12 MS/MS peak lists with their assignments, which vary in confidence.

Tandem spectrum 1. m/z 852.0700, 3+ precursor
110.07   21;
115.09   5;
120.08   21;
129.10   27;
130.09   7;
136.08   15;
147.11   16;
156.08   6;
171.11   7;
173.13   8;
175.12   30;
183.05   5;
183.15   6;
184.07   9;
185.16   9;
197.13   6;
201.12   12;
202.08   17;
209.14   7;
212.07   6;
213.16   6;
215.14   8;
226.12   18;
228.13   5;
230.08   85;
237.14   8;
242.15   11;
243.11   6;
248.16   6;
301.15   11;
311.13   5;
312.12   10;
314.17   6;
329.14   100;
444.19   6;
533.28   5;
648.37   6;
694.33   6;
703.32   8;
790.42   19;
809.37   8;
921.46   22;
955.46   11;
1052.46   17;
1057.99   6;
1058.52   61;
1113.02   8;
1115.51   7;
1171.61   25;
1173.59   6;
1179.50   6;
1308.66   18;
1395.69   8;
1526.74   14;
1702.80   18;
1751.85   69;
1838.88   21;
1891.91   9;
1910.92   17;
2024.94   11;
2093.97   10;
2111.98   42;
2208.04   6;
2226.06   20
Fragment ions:
175.12 → y1
533.28 → y4
790.42 → y7
921.46 → y8
1058.52 → y9
1171.61 → y10
1308.66 → y11
1395.69 → y12
1526.74 → y13
1751.85 → y15
1838.88 → y16
955.46 → y17²⁺
2024.94 → y18
2111.98 → y19
1113.02 → y20²⁺
230.08 → b2
329.14 → b3
1891.91 → y17-H2O
2093.97 → y19-H2O
2208.04 → y20-NH3
212.07 → b2-H2O
311.13 → b3-H2O
312.12 → b3-NH3
202.08 → a2
301.15 → a3
173.13 → internal IS-CO
185.16 → internal VI-CO
201.12 → internal IS
213.16 → internal VI
226.12 → internal PQ
444.19 → internal SPQM
694.33 → internal PQMSHL
110.07 → immonium H
First choice: NDVISDASPQMSHLHMGSLC[Carbamidomethyl]VVR with an M+1 precursor
Est. probability: 99%
Close rivals: none
Backbone bonds with an ion: 16 of 22
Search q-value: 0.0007
Neutral mass: 2553.188 Da (M+1 peak)
Residues whose order the peaks leave open: N1-D2, P9-Q10, G17-L19, C20-V22

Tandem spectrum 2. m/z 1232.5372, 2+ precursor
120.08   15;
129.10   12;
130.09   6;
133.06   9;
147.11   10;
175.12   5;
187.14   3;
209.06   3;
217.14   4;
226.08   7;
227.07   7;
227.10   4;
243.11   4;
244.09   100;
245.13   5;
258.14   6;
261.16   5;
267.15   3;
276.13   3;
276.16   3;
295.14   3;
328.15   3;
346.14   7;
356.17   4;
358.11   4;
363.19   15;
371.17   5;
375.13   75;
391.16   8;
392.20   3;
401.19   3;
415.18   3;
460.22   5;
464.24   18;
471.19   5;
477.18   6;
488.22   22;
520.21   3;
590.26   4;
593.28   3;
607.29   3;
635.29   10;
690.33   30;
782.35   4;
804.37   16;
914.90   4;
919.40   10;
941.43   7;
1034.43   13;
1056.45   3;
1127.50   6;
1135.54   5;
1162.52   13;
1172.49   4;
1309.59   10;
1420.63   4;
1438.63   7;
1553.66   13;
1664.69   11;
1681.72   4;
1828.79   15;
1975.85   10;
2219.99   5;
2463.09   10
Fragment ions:
147.11 → y1
276.16 → y2
363.19 → y3
464.24 → y4
593.28 → y5
690.33 → y6
804.37 → y7
919.40 → y8
1034.43 → y9
1162.52 → y10
1309.59 → y11
1438.63 → y12
1553.66 → y13
1681.72 → y14
1828.79 → y15
914.90 → y15²⁺
1975.85 → y16
2219.99 → y18
244.09 → b2
375.13 → b3
488.22 → b4
635.29 → b5
782.35 → b6
129.10 → y1-H2O
130.09 → y1-NH3
258.14 → y2-H2O
1420.63 → y12-H2O
1664.69 → y14-NH3
226.08 → b2-H2O
227.07 → b2-NH3
358.11 → b3-NH3
471.19 → b4-NH3
460.22 → a4
607.29 → a5
217.14 → internal ML-CO
227.10 → internal PE
245.13 → internal ML
261.16 → internal LF
267.15 → internal FF-CO
295.14 → internal FF
328.15 → internal PET
391.16 → internal FQD
392.20 → internal MLF
415.18 → internal PETS
520.21 → internal FQDE
120.08 → immonium F
First choice: DQMLFFQDEFKDDNPETSEK with an M+1 precursor
Est. probability: 99%
Close rivals: none
Backbone bonds with an ion: 18 of 19
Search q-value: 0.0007
Neutral mass: 2463.060 Da (M+1 peak)
Residues whose order the peaks leave open: D1-Q2

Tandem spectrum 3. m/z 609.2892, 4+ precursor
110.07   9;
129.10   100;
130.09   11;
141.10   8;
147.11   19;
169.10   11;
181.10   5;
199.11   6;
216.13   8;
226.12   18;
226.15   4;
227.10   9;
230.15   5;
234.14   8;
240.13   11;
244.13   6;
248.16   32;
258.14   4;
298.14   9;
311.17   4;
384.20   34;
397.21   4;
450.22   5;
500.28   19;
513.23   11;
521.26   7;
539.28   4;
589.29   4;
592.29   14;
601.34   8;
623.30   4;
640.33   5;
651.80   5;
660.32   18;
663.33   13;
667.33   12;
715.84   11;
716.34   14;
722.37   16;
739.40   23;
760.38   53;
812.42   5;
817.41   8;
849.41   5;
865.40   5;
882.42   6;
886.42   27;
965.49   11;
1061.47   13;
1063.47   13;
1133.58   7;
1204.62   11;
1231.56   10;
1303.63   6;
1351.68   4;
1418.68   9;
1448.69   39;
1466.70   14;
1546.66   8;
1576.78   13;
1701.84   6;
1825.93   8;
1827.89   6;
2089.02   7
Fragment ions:
147.11 → y1
248.16 → y2
450.22 → y4
521.26 → y5
592.29 → y6
663.33 → y7
760.38 → y8
1063.47 → b9
1231.56 → b11
651.80 → b12²⁺
1546.66 → b14
886.42 → b16²⁺
129.10 → y1-H2O
130.09 → y1-NH3
230.15 → y2-H2O
384.20 → b4-H3PO4
965.49 → b9-H3PO4
1133.58 → b11-H3PO4
1204.62 → b12-H3PO4
667.33 → b13-H3PO4²⁺
1448.69 → b14-H3PO4
1576.78 → b15-H3PO4
2089.02 → b21-H3PO4
141.10 → internal PA-CO
169.10 → internal PA
199.11 → internal EP-CO
216.13 → internal DK-CO
227.10 → internal EP
240.13 → internal PAA
244.13 → internal DK
298.14 → internal EPA
311.17 → internal PAAA
513.23 → internal PAAASD
First choice: RASS[Phospho]PARQEPAAEDKPAAASDTK
Est. probability: 75%
Close rivals: RAS[Phospho]SPARQEPAAEDKPAAASDTK, 20%
From protein: Transcription elongation regulator 1 (LOC118278570, A0A9R0E6I0)
Neutral mass: 2433.128 Da

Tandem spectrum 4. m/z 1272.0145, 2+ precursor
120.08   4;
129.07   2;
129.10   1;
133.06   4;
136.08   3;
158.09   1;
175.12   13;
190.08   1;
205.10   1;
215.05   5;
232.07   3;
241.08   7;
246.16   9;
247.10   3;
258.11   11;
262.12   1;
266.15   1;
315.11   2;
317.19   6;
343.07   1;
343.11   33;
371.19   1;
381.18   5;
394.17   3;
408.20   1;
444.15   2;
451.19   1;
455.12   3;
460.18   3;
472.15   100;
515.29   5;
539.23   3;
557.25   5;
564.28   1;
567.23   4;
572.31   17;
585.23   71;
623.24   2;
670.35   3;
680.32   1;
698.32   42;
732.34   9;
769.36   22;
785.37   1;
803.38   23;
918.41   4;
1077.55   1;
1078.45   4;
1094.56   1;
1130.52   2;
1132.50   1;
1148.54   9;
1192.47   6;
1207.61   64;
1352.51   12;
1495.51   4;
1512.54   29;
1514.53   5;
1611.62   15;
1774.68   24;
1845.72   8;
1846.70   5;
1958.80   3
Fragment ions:
175.12 → y1
246.16 → y2
317.19 → y3
515.29 → y5
572.31 → y6
732.34 → y7
803.38 → y8
918.41 → y9
1078.45 → y10
1192.47 → y11
1352.51 → y12
1512.54 → y13
1611.62 → y14
1774.68 → y15
1845.72 → y16
1958.80 → y17
215.05 → b2
343.11 → b3
472.15 → b4
585.23 → b5
698.32 → b6
769.36 → b7
158.09 → y1-NH3
785.37 → y8-H2O
1495.51 → y13-NH3
455.12 → b4-NH3
567.23 → b5-H2O
315.11 → a3
444.15 → a4
232.07 → internal AC[Carbamidomethyl]
258.11 → internal QE
371.19 → internal QEL
136.08 → immonium Y
First choice: C[Pyro-carbamidomethyl]AQELLAYVC[Carbamidomethyl]C[Carbamidomethyl]NC[Carbamidomethyl]DAC[Carbamidomethyl]GPTAAR
Est. probability: 75%
Close rivals: none
Neutral mass: 2542.014 Da

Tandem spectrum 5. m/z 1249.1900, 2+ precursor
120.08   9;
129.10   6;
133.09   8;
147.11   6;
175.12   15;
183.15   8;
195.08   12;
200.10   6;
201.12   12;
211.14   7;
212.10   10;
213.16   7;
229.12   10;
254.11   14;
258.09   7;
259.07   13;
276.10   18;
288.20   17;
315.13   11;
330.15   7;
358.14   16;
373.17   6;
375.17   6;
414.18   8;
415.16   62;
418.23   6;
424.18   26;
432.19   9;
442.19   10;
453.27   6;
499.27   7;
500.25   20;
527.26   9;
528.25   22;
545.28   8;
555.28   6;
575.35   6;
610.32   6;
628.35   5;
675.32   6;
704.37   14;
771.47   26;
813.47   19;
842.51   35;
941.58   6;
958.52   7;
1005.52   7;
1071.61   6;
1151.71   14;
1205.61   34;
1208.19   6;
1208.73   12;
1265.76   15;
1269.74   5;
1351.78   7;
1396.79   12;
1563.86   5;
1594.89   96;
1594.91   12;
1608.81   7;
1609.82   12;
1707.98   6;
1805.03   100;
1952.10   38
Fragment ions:
175.12 → y1
288.20 → y2
575.35 → y5
771.47 → y7
842.51 → y8
941.58 → y9
1151.71 → y11
1208.73 → y12
1265.76 → y13
1396.79 → y14
1594.89 → y16
1707.98 → y17
1805.03 → y18
1952.10 → y19
276.10 → b2
375.17 → b3
432.19 → b4
545.28 → b5
212.10 → b2-CH4SO
258.09 → b2-H2O
259.07 → b2-NH3
358.14 → b3-NH3
414.18 → b4-H2O
415.16 → b4-NH3
527.26 → b5-H2O
528.25 → b5-NH3
675.32 → b6-NH3
183.15 → internal PL-CO
201.12 → internal SL
211.14 → internal PL
213.16 → internal LV
330.15 → internal PTM
120.08 → immonium F
First choice: QM[Oxidation]VGIFPLPTMGGPLVAPVSSLLR with an M+1 precursor
Est. probability: 99%
Close rivals: none
Backbone bonds with an ion: 17 of 23
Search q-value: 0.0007
Neutral mass: 2496.365 Da (M+1 peak)
Residues whose order the peaks leave open: Q1-M2, P9-T10, P14-L15, P18-V19, S20-L22

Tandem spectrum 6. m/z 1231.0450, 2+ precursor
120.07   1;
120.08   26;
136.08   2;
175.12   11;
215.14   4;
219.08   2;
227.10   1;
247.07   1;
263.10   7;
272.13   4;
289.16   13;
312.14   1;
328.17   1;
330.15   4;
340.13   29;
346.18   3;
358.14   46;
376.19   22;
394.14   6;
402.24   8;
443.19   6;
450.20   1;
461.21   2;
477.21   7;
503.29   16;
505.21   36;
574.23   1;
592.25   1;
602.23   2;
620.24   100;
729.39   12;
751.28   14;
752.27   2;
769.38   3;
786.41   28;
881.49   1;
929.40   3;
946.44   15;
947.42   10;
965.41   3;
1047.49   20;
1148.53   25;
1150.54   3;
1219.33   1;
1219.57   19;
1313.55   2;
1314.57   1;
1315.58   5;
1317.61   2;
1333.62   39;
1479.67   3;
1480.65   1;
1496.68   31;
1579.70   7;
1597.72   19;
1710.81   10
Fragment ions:
175.12 → y1
289.16 → y2
402.24 → y3
503.29 → y4
729.39 → y6
786.41 → y7
946.44 → y8
1047.49 → y9
1148.53 → y10
1219.57 → y11
1333.62 → y12
1496.68 → y13
1597.72 → y14
1710.81 → y15
358.14 → b3
505.21 → b4
620.24 → b5
751.28 → b6
965.41 → b8
1313.55 → b11
272.13 → y2-NH3
769.38 → y7-NH3
1579.70 → y14-H2O
1150.54 → y20-H2O²⁺
340.13 → b3-H2O
602.23 → b5-H2O
330.15 → a3
477.21 → a4
592.25 → a5
215.14 → internal TL
219.08 → internal DM-CO
227.10 → internal PE
247.07 → internal DM
263.10 → internal FD
328.17 → internal MLT-H2O
346.18 → internal MLT
376.19 → internal LFD
394.14 → internal FDM
450.20 → internal TYNA
120.08 → immonium F
136.08 → immonium Y
First choice: C[Pyro-carbamidomethyl]TLFDMLTYNATTC[Carbamidomethyl]GPETLNR
Est. probability: 70%
Close rivals: none
Neutral mass: 2460.075 Da

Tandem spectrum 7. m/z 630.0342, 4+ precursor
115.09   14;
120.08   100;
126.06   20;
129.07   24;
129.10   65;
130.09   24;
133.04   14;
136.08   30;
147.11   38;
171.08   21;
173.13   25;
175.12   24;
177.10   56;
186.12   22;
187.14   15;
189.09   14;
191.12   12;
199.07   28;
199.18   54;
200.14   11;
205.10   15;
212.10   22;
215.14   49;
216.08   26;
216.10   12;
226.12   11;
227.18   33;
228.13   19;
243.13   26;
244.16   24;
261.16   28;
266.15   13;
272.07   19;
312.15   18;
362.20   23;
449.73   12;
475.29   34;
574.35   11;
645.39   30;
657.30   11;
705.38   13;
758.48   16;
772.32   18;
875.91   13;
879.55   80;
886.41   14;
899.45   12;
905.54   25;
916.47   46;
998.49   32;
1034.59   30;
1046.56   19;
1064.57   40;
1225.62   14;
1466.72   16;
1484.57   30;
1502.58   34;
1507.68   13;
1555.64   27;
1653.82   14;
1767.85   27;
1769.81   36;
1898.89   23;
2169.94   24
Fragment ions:
147.11 → y1
261.16 → y2
362.20 → y3
475.29 → y4
705.38 → y6
916.47 → y8
1767.85 → y17
1898.89 → y18
1502.58 → b14
129.10 → y1-H2O
130.09 → y1-NH3
899.45 → y8-NH3
449.73 → y8-H2O²⁺
875.91 → y17-NH3²⁺
2169.94 → y20-H2O
199.07 → b2-H2O
312.15 → b3-H2O
1484.57 → b14-H2O
189.09 → a2
228.13 → internal AGV
133.04 → immonium C(cam)
First choice: ESLEC[Carbamidomethyl]MDSVATLAGVPNTELTNK with a calcium ion in place of two protons (+37.947 Da) (unlocalised)
Est. probability: 40%
Close rivals: none
Neutral mass: 2516.108 Da

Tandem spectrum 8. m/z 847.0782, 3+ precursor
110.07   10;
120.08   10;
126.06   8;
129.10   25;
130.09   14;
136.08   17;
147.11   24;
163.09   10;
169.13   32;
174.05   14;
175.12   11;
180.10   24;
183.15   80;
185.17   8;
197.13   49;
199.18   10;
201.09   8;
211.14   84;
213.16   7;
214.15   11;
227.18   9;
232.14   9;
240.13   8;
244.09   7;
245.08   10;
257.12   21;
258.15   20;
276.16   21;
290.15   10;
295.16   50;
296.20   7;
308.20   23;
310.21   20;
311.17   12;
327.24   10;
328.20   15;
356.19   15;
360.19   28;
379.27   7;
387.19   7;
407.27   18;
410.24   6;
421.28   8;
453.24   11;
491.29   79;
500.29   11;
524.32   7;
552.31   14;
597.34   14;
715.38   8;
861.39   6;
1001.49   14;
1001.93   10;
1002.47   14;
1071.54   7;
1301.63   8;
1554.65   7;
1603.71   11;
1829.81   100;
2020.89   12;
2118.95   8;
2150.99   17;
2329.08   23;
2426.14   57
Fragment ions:
147.11 → y1
276.16 → y2
1001.49 → y8
1603.71 → y13
1829.81 → y15
2118.95 → y17
2329.08 → y19
2426.14 → y20
211.14 → b2
308.20 → b3
421.28 → b4
129.10 → y1-H2O
130.09 → y1-NH3
258.15 → y2-H2O
387.19 → y3-H2O
1001.93 → y16-NH3²⁺
183.15 → a2
185.17 → internal LV-CO
213.16 → internal LV
244.09 → internal EN
245.08 → internal DE
290.15 → internal VW[Trp->Kynurenin]
310.21 → internal PLV
407.27 → internal PPLV
500.29 → internal PLVW[Trp->Kynurenin]
597.34 → internal PPLVW[Trp->Kynurenin]
First choice: LPPLVW[Trp->Kynurenin]PENETEEPRDEVEEK
Est. probability: 40%
Close rivals: none
Neutral mass: 2538.213 Da

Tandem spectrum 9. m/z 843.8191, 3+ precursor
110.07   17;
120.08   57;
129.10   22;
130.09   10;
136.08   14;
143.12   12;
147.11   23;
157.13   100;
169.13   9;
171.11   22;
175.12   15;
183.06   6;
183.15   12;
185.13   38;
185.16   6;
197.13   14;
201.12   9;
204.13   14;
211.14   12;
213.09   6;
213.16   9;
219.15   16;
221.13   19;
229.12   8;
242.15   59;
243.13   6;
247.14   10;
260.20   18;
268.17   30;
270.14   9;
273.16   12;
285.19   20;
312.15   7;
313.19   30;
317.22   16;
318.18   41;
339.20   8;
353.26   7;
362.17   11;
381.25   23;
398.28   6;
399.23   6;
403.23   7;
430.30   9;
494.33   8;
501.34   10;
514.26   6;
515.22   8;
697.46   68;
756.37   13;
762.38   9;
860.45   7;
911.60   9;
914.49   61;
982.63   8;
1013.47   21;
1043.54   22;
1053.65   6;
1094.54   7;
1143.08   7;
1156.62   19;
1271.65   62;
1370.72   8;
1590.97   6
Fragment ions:
147.11 → y1
204.13 → y2
317.22 → y3
430.30 → y4
501.34 → y5
697.46 → y7
911.60 → y9
982.63 → y10
185.13 → b2
242.15 → b3
313.19 → b4
129.10 → y1-H2O
130.09 → y1-NH3
157.13 → a2
285.19 → a4
268.17 → internal PVA
339.20 → internal PIQ
381.25 → internal IPVA
494.33 → internal PVALL
515.22 → internal N[Deamidated]YVH
110.07 → immonium H
136.08 → immonium Y
First choice: AIGALN[Deamidated]YVHPTPIQAATIPVALLGK
Est. probability: 65%
Close rivals: AIGALNYVHPTPIQ[Deamidated]AATIPVALLGK, 15%
Neutral mass: 2528.435 Da

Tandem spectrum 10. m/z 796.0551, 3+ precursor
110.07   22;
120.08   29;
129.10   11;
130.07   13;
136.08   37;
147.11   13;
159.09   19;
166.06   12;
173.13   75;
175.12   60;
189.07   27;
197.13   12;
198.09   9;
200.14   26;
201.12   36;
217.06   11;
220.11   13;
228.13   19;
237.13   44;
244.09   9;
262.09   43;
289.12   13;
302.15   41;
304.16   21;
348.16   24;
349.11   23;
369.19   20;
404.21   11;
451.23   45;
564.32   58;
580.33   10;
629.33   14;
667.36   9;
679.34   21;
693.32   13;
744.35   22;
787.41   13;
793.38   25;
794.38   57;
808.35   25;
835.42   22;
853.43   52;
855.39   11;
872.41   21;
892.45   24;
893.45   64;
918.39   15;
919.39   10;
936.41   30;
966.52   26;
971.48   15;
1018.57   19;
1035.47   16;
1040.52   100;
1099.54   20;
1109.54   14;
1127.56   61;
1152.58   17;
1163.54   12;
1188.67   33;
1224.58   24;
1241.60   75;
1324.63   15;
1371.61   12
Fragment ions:
175.12 → y1
693.32 → y5
808.35 → y6
936.41 → y7
1035.47 → y8
1163.54 → y10
237.13 → b2
580.33 → b5
667.36 → b6
853.43 → b7
966.52 → b8
1152.58 → b10
629.33 → y5-CH4SO
744.35 → y6-CH4SO
872.41 → y7-CH4SO
918.39 → y7-H2O
919.39 → y7-NH3
971.48 → y8-CH4SO
1099.54 → y10-CH4SO
835.42 → b7-H2O
228.13 → internal GAV
244.09 → internal DAG
110.07 → immonium H
120.08 → immonium F
159.09 → immonium W
First choice: VHPVFSWIADAGAVQDEEM[Oxidation]LR
Est. probability: 99%
Close rivals: none
Backbone bonds with an ion: 12 of 20
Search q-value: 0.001
From protein: Trifunctional purine biosynthetic protein adenosine-3 (LOC118268814, A0A9R0F2U1)
Neutral mass: 2385.143 Da
Residues whose order the peaks leave open: V1-H2, P3-F5, A9-D10, G12-A13, E17-L20

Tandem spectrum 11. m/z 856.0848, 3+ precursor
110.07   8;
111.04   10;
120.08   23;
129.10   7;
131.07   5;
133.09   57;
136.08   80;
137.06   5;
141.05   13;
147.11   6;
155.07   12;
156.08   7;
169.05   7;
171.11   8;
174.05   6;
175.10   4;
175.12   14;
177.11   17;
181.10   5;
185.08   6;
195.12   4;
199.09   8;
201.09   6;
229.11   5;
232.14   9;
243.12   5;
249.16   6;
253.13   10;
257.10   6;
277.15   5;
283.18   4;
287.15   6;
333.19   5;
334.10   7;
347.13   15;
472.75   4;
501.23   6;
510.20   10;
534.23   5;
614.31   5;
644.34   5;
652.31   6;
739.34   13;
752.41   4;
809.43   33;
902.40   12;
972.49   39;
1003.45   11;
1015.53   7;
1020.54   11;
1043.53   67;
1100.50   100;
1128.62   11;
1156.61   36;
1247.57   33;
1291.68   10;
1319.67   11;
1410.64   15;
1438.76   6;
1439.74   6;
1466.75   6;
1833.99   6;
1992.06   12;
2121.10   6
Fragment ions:
175.12 → y1
232.14 → y2
652.31 → y5
739.34 → y6
902.40 → y7
1003.45 → y8
1100.50 → y9
1247.57 → y10
1410.64 → y11
752.41 → b8
809.43 → b9
972.49 → b10
1043.53 → b11
1156.61 → b12
1319.67 → b13
1466.75 → b14
534.23 → y4-NH3
1015.53 → a11
1128.62 → a12
1291.68 → a13
171.11 → internal AV
201.09 → internal AE
249.16 → internal LY-CO
277.15 → internal LY
120.08 → immonium F
136.08 → immonium Y
First choice: RPGAEAVAGYALYFPTYSTW[Trp->Kynurenin]EGR
Est. probability: 85%
Close rivals: none
Backbone bonds with an ion: 13 of 22
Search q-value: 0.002
From protein: SFRICE_002781 (LOC118262911, A0A2H1WBC0)
Neutral mass: 2565.233 Da
Residues whose order the peaks leave open: R1-A8, T19-E21

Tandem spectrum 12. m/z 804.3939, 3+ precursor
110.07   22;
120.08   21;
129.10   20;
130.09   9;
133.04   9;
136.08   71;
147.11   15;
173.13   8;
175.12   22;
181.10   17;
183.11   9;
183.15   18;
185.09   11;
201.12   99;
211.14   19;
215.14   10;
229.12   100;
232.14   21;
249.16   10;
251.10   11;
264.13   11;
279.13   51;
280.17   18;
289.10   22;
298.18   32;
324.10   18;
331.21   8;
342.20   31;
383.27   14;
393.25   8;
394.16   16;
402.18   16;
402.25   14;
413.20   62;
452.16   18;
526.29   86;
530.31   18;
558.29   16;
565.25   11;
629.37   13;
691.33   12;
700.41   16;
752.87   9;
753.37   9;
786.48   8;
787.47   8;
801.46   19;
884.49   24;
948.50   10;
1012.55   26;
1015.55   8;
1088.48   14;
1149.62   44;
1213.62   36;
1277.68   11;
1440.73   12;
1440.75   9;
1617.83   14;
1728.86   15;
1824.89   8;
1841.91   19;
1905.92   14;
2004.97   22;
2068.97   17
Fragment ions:
175.12 → y1
232.14 → y2
331.21 → y3
402.25 → y4
530.31 → y5
629.37 → y6
700.41 → y7
801.46 → y8
948.50 → y9
1213.62 → y11
752.87 → y13²⁺
1617.83 → y14
1905.92 → y16
2068.97 → y17
229.12 → b2
342.20 → b3
884.49 → y9-CH4SO
1012.55 → y10-CH4SO
1149.62 → y11-CH4SO
1277.68 → y12-CH4SO
1440.73 → y13-CH4SO
1728.86 → y15-NH3
1841.91 → y16-CH4SO
2004.97 → y17-CH4SO
201.12 → a2
289.10 → internal C[Carbamidomethyl]Q
324.10 → internal YC[Carbamidomethyl]
402.18 → internal C[Carbamidomethyl]QI
452.16 → internal YC[Carbamidomethyl]Q
565.25 → internal IYC[Carbamidomethyl]Q
110.07 → immonium H
133.04 → immonium C(cam)
136.08 → immonium Y
First choice: DLIYC[Carbamidomethyl]QIYQHQM[Oxidation]TAVQAVGR with an M+1 precursor
Est. probability: 99%
Close rivals: none
Backbone bonds with an ion: 15 of 19
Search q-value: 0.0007
Neutral mass: 2410.160 Da (M+1 peak)
Residues whose order the peaks leave open: D1-L2, C5-Q6, Y8-Q9, H10-Q11

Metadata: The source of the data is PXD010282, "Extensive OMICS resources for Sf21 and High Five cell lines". The study covers Spodoptera frugiperda and Trichoplusia ni. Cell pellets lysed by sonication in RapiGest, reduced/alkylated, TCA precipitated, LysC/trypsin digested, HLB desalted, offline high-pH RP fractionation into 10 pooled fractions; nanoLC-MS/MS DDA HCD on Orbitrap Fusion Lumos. Enzyme used for proteolysis: trypsin. Fragment peaks have been charge-reduced to 1+ wherever their charge could be determined.